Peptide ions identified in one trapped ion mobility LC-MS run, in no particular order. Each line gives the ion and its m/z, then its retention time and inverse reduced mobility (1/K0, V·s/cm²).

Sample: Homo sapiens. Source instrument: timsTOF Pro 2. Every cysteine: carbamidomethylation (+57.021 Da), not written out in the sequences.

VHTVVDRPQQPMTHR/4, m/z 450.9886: 8.7 min, 1/K0 0.751
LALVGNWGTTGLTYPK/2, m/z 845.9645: 50.8 min, 1/K0 1.107
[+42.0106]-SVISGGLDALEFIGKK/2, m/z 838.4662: 60.9 min, 1/K0 1.147
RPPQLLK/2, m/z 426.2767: 11.1 min, 1/K0 0.756
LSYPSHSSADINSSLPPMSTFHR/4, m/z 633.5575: 33.1 min, 1/K0 0.879
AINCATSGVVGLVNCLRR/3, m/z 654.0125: 43.9 min, 1/K0 0.944
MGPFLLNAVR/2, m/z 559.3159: 46.3 min, 1/K0 0.879
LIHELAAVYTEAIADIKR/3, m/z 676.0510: 53.2 min, 1/K0 0.969
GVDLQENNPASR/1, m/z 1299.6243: 12.8 min, 1/K0 1.539
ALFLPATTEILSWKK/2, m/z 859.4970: 55.7 min, 1/K0 1.137
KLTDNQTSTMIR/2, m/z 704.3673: 12.5 min, 1/K0 0.975
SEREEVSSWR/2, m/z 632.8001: 10.2 min, 1/K0 0.917
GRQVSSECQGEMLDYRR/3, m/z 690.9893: 12.8 min, 1/K0 0.919
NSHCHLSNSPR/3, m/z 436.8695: 5.3 min, 1/K0 0.795
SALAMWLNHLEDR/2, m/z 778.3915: 50.4 min, 1/K0 1.068
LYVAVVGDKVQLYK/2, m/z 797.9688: 39.4 min, 1/K0 1.116
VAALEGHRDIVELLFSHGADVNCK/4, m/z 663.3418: 47.9 min, 1/K0 0.903
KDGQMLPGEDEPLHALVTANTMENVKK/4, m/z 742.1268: 37.9 min, 1/K0 0.964
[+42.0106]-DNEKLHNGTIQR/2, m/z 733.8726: 24.6 min, 1/K0 0.982
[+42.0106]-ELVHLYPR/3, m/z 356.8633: 19.6 min, 1/K0 0.706
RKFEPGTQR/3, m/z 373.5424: 6.0 min, 1/K0 0.710
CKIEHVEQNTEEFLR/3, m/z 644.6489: 20.6 min, 1/K0 0.882